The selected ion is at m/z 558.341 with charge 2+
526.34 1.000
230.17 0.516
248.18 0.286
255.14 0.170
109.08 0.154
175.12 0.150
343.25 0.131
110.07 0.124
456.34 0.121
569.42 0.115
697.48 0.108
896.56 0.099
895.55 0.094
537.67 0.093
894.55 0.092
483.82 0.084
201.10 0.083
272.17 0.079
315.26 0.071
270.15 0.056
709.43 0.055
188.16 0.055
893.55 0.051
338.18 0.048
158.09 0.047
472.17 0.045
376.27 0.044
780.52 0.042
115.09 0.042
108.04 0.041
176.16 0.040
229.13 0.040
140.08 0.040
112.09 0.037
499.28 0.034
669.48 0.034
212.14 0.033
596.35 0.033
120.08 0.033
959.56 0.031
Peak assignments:
175.12: y(1) +R
272.17: y(2) +P
343.25: b(1) +[+229.1629]-L
456.34: b(2) +I
569.42: b(3) +L
697.48: b(4) +Q
158.09: y(1)-NH3
255.14: y(2)-NH3
596.35: y(5)-CH4SO
709.43: y(6)-CH4SO
780.52: b(5)-CH4SO
315.26: a(1)
669.48: a(4)
526.34: p-CH4SO^2
112.09: immonium R-NH3
230.17: intact tag
Ranking:
1. [+229.1629]-LILQM[+15.9949]PR (prob. 75%)
2. [+229.1629]-LIIQM[+15.9949]PR (prob. 25%)
The sequence fits with Ile and with Leu.
Precursor neutral mass: 1114.667 Da

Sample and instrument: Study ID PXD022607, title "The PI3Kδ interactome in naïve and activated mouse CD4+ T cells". The sample was obtained from Mus musculus. The peptides result from digestion with trypsin. Spectra from Q Exactive Plus, fragmentation method HCD.